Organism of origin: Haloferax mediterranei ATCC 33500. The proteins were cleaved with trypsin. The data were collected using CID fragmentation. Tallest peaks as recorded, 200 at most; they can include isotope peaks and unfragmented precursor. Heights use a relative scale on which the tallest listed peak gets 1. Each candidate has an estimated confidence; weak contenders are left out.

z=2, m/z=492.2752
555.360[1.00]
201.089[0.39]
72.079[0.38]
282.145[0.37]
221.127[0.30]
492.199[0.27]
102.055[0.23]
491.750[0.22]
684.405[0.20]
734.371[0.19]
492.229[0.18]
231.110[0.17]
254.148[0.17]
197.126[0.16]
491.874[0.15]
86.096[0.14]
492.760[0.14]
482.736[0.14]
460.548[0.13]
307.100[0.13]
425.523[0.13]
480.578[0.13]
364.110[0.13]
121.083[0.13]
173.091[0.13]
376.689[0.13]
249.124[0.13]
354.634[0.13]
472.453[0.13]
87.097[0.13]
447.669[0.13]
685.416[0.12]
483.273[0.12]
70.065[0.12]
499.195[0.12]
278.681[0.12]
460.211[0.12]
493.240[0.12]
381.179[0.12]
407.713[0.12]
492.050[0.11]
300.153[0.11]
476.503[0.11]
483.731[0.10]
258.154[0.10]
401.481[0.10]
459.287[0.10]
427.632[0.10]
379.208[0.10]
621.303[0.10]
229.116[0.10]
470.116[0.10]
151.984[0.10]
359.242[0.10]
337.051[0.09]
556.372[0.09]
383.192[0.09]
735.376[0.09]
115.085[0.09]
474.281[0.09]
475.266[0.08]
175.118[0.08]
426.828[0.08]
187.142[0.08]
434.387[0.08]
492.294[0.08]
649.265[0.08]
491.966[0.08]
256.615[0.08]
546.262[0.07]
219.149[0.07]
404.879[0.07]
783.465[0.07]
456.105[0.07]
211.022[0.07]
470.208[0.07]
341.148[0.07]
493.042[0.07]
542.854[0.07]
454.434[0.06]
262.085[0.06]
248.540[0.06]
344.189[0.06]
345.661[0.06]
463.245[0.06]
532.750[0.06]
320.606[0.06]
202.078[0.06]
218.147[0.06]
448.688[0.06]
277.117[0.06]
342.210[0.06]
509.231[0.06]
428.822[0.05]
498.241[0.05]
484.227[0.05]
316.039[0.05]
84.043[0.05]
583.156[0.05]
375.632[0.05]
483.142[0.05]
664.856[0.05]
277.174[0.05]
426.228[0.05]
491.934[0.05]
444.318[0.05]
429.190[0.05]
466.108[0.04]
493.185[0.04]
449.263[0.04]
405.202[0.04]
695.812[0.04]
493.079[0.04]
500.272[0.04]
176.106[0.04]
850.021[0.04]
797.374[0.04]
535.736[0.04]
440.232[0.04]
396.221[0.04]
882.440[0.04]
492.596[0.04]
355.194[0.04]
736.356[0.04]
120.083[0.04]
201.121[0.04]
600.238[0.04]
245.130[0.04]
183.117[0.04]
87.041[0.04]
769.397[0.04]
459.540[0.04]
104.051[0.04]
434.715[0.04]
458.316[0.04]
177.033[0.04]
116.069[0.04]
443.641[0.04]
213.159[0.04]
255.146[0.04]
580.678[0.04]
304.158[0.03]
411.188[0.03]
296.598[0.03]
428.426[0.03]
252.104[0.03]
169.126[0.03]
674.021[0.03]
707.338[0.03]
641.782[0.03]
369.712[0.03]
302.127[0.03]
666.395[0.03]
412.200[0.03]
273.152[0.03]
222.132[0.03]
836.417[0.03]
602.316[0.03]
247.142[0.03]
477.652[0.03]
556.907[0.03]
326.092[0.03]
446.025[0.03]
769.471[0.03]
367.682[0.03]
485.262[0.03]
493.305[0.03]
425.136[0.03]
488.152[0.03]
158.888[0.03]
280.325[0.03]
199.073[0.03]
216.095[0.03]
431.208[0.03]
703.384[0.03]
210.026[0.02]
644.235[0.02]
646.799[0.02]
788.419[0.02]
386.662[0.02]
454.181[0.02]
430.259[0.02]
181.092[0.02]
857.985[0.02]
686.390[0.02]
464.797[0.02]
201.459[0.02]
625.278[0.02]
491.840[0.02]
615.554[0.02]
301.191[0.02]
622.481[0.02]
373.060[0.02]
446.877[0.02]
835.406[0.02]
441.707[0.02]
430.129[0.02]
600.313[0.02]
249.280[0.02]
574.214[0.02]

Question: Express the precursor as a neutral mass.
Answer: Result 982.536 Da; calc: (m/z − 1.00728) × 2.

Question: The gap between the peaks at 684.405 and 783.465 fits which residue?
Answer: Gap of 99.060 observed, consistent with residue mass 99.068 for valine (V).

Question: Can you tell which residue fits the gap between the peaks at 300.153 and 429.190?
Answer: With a residue mass of 129.043, glutamate (E) matches the gap of 129.037.

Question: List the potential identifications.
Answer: EAVEPVLAR - 90%

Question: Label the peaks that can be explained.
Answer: 175.118 = y1+, 359.242 = y3+, 555.360 = y5+, 684.405 = y6+, 783.465 = y7+, 201.089 = b2+, 300.153 = b3+, 429.190 = b4+, 342.210 = y3-NH3+, 666.395 = y6-H2O+, 282.145 = b3-H2O+, 411.188 = b4-H2O+, 102.055 = a1+, 173.091 = a2+, 483.273 = p-H2O++, 70.065 = immonium P, 72.079 = immonium V, 84.043 = immonium E-H2O, 86.096 = immonium L/I

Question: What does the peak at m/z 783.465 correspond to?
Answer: The ion observed at m/z 783.465 is y7+. It represents the last 7 residues (VEPVLAR), charge 1+.

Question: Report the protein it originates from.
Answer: TIGR00341 family protein (HFX_2020, I3R652), residues 49 to 57; it is shared, with other genes numbering 1.